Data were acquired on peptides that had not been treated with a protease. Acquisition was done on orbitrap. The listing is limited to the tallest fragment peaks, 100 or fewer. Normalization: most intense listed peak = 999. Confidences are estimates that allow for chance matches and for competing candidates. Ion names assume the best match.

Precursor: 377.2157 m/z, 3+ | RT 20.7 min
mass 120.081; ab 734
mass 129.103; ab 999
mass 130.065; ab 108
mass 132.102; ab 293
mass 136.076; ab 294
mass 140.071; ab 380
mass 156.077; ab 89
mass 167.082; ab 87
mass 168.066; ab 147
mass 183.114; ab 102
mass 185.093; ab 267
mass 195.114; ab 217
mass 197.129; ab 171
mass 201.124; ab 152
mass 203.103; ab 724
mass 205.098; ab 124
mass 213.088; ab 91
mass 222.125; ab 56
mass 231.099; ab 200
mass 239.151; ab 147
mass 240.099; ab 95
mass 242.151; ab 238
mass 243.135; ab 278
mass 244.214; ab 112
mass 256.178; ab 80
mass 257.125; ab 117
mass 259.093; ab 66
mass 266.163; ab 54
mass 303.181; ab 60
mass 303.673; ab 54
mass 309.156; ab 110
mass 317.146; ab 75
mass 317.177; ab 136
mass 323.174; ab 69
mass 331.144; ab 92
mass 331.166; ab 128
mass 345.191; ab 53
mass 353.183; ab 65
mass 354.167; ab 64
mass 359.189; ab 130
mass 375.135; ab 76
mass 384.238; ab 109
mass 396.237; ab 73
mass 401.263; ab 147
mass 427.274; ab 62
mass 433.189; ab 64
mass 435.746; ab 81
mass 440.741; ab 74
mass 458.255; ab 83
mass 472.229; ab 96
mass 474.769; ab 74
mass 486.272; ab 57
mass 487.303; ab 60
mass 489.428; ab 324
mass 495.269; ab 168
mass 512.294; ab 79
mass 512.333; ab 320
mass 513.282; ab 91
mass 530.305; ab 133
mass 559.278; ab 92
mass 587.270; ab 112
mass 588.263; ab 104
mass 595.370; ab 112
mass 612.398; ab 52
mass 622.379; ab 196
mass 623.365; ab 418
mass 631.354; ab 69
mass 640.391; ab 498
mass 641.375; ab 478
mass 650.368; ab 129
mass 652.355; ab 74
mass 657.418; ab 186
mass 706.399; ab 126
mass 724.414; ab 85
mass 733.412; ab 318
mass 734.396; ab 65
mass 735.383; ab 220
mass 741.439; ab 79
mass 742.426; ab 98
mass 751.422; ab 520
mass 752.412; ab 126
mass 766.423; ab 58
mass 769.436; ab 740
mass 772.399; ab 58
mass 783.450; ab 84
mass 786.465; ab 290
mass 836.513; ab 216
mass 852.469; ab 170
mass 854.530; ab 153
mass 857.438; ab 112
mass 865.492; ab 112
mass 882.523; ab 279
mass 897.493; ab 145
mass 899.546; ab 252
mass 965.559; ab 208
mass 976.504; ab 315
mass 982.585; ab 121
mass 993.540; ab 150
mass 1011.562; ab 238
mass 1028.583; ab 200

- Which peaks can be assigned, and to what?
  y1 +L	132.102
y7	899.546
y8 +E	1028.583
b2 +TE	231.099
b4 +VR	486.272
b6 +QK	742.426
b7++ +Q	435.746
y2-H2O	242.151
y2-NH3	243.135
y6-NH3	783.450
y7-NH3	882.523
y8-NH3	1011.562
b2-H2O	213.088
b6-H2O	724.414
b7-H2O	852.469
a2	203.103

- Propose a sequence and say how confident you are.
  TEVRQKQQL, very strong, 99%

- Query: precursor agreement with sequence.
  m/z calculated: 377.2157. Resulting error: +0.1 ppm.

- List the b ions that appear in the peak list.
  b2, b4, b6 and b7.

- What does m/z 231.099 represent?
  The ion b2 gives the peak at m/z 231.099; it corresponds to the first 2 residues (TE), charge 1+.

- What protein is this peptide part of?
  Epithelial-stromal interaction protein 1 (EPSTI1, Q96J88), residues 117 to 125.